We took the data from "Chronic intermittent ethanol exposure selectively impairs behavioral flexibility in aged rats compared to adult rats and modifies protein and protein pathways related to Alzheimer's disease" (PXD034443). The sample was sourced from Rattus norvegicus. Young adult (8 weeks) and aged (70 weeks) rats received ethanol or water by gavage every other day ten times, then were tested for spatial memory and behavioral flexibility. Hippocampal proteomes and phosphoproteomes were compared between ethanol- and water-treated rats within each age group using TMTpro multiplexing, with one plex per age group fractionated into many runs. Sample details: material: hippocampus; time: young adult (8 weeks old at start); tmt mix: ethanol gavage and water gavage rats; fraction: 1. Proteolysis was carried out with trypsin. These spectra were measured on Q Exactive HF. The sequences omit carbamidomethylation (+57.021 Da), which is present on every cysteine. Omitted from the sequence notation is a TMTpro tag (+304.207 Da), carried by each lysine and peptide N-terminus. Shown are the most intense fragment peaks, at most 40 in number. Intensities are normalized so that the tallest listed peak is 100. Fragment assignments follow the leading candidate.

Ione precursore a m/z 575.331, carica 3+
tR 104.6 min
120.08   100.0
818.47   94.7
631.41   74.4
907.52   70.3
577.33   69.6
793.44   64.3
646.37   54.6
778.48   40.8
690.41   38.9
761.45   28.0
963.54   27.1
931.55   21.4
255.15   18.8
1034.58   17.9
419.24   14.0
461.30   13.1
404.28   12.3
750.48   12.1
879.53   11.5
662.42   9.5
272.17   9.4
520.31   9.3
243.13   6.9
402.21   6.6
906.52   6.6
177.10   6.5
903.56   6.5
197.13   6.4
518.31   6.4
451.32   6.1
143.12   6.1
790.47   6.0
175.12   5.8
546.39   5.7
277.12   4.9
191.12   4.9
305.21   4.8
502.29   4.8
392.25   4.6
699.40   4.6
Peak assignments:
175.12,y1+
272.17,y2+
419.24,y3+
518.31,y4+
646.37,y6+
793.44,y7+
906.52,y8+
963.54,y9+
1034.58,y10+
392.25,b1+
520.31,b2+
577.33,b3+
690.41,b4+
761.45,b5+
818.47,b6+
931.55,b7+
255.15,y2-NH3+
402.21,y3-NH3+
502.29,b2-H2O+
662.42,a4+
790.47,a6+
903.56,a7+
120.08,imm. F
305.21,intact tag
Assignment: SQGLAGLFAGVFPR (almost certain)
Elemental formula: C74[13C]7H127N19[15N]2O20 | Monoisotopic mass: 1722.9742 Da | Share of listed intensity explained: 69% | Backbone bonds with an ion: 12 of 13 | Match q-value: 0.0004